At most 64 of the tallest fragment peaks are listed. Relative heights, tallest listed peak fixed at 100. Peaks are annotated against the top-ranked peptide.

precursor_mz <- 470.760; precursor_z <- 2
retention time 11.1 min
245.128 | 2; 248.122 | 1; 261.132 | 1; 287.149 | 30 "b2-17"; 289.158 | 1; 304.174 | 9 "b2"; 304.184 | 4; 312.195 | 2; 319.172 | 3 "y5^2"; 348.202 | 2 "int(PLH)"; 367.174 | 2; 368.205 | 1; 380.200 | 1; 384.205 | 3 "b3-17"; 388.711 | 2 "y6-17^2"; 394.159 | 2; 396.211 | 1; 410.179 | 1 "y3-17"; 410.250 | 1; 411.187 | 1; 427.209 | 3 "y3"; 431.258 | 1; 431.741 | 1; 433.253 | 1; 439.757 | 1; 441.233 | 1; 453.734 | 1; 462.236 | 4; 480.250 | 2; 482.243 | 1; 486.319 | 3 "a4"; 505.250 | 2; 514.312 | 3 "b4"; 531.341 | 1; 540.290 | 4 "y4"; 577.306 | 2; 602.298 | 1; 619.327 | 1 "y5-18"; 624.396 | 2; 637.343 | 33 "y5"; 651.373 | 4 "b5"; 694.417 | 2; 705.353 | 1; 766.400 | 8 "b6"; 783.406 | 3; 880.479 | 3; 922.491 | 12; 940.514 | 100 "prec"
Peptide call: FRPLHDR 99%
Modifications: none
Formula: C42H65N15O10
Theoretical neutral mass: 939.5039 Da
Bond coverage: 5 of 6
Protein match: Co-chaperonin GroES (groES, P0CB34)
Position in protein: 6-12
Organism: Brucella abortus
Measured neutral mass: 939.505 Da

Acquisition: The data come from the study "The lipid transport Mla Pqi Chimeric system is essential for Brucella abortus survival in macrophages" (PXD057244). The sample material stems from Brucella abortus. Recorded for this sample: material: cell lysate; extract: Strep-tag affinity pull-down of MpcA (MagStrep XT beads). Cleaved with trypsin. The instrument in this experiment was timsTOF Pro.